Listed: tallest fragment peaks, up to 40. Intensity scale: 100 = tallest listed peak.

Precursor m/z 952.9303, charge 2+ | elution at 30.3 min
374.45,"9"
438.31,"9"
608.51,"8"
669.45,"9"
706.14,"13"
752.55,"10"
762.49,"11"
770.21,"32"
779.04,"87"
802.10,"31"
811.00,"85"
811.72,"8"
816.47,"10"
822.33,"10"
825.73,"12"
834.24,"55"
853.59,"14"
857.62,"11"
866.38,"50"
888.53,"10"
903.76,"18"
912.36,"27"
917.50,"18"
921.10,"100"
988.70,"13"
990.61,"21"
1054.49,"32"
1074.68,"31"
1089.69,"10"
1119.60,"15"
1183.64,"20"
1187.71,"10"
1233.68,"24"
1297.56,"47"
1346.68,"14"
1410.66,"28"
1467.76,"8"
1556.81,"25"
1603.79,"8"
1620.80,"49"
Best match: GVQPILNEHTFC(cam)AGM(ox)SK [99%]
Mods: carbamidomethylation on C12 and oxidation on M15
Cleavages seen: 10 of 16
Source protein: Haptoglobin (HP, P00738)
Organism: Homo sapiens
Neutral mass: 1903.846 Da
Specificity: one end was not made by the enzyme
Stretches of unproven order: G1-Q3, C12-A13, G14-K17
Peak labels: 438.31 (y(4)), 669.45 (y(6)), 816.47 (y(7)), 917.50 (y(8)), 1054.49 (y(9)), 1183.64 (y(10)), 1297.56 (y(11)), 1410.66 (y(12)), 706.14 (y(12)^2), 762.49 (y(13)^2), 1620.80 (y(14)), 811.00 (y(14)^2), 608.51 (b(6)), 988.70 (b(9)), 1089.69 (b(10)), 1467.76 (b(13)), 1603.79 (y(14)-NH3), 802.10 (y(14)-H2O^2)

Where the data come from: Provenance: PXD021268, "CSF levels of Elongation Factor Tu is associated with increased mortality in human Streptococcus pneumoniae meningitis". Sample species: Homo sapiens. Recorded for this sample: material: cerebrospinal fluid; clinical group: pneumococcal meningitis; time: hospital admission, before antibiotics. Enzyme: trypsin. Mass spectrometer LTQ Orbitrap, fragmentation CID. Fragments were measured at unit resolution, so match them within 0.5 m/z.